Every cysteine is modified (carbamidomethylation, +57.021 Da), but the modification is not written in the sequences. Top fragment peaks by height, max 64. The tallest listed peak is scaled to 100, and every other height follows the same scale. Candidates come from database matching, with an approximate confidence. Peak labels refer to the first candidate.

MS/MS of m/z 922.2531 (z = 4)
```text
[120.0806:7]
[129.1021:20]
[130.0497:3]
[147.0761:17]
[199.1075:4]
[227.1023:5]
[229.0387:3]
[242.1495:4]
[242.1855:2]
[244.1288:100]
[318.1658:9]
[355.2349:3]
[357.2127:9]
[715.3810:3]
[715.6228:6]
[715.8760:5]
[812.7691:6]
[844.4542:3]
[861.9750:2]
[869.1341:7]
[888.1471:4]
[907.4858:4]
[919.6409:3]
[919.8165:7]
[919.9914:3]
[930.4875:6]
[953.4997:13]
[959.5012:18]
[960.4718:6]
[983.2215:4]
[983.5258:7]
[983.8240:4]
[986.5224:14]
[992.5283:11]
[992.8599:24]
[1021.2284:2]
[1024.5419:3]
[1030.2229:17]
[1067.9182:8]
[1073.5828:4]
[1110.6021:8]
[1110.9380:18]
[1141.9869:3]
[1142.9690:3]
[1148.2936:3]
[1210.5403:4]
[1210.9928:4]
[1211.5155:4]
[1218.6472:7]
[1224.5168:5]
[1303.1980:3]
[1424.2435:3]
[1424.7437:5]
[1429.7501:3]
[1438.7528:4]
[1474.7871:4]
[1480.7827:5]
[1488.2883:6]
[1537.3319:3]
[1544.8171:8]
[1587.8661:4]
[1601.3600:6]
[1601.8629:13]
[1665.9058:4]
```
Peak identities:
147.0761,y1 +Q
244.1288,y2 +P
357.2127,y3 +L
242.1855,b2 +KL
1218.6472,b21++
812.7691,b21+++
930.4875,b25+++
1438.7528,b26++ +S
959.5012,b26+++
1488.2883,b27++ +V
992.5283,b27+++
1544.8171,b28++ +L
1030.2229,b28+++
1601.3600,b29++ +L
1067.9182,b29+++
1110.6021,b30+++ +Q
1148.2936,b31+++ +L
130.0497,y1-NH3
227.1023,y2-NH3
907.4858,b16-H2O++
1429.7501,b26-H2O++
242.1495,internal QL
355.2349,internal LLQ
992.8599,b27+++ iso1
1110.9380,b30+++ iso1
1601.8629,b29++ iso1
Top hit: KLEAAEDIAYQLSRSRNITYLPAGQSVLLQLPQ (confidence 0.90)
Modifications: none
Elemental formula: C164H269N45O51
Calculated mass: 3684.9839 Da
Precursor mass error: -0.2 ppm
Intensity explained: 62%
Cleavages seen: 10 of 32
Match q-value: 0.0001
Protein match: Prohibitin 1 (PHB1, P35232)
Precursor neutral mass: 3684.983 Da

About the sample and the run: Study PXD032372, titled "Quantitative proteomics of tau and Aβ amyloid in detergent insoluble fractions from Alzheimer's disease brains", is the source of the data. The sample was obtained from Homo sapiens. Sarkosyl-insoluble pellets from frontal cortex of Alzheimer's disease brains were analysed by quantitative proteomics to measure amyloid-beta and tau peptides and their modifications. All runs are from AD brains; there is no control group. The sample: material: frontal cortex; clinical group: Alzheimer's disease. The digesting enzyme was Lys-N. Instrument: Orbitrap Eclipse (fragmentation by HCD).